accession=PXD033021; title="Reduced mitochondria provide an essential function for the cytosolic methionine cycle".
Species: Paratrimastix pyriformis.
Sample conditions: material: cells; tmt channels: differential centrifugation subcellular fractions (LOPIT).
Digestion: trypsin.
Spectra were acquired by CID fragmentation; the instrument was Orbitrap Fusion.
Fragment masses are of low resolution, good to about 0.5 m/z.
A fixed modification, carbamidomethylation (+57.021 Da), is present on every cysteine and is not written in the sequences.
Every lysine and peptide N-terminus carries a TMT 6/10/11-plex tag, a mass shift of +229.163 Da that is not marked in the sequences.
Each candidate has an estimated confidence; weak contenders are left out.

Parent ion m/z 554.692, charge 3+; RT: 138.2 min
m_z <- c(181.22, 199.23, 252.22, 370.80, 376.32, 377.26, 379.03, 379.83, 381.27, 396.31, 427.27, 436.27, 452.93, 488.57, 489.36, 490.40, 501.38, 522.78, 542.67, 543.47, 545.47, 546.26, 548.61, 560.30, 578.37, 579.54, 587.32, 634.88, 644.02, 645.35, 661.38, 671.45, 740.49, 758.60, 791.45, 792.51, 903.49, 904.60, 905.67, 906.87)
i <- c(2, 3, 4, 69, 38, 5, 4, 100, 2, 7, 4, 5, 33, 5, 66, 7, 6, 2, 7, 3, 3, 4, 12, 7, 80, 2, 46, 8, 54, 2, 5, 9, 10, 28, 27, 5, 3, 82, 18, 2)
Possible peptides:
1. VTTLFLPTAIK (0.99)
Modifications: only the fixed ones | Theoretical neutral mass: 1661.0533 Da | Bonds covered: 6 of 10 | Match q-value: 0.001 | Protein: Dynein heavy chain 17 (PAPYR_7802, A0ABQ8UEL3) | Measured neutral mass: 1661.054 Da
Peak assignments:
m/z 376.32: y1
m/z 489.36: y2
m/z 560.30: y3
m/z 661.38: y4
m/z 758.60: y5
m/z 379.83: y5^2
m/z 436.27: y6^2
m/z 791.45: b5
m/z 396.31: b5^2
m/z 904.60: b6
m/z 452.93: b6^2
m/z 587.32: b9^2
m/z 644.02: b10^2
m/z 740.49: y5-18
m/z 370.80: y5-18^2
m/z 427.27: y6-18^2
m/z 578.37: b9-18^2
m/z 634.88: b10-18^2
m/z 548.61: precursor-18^3
m/z 377.26: y1 iso1
m/z 490.40: y2 iso1
m/z 792.51: b5 iso1
m/z 905.67: b6 iso1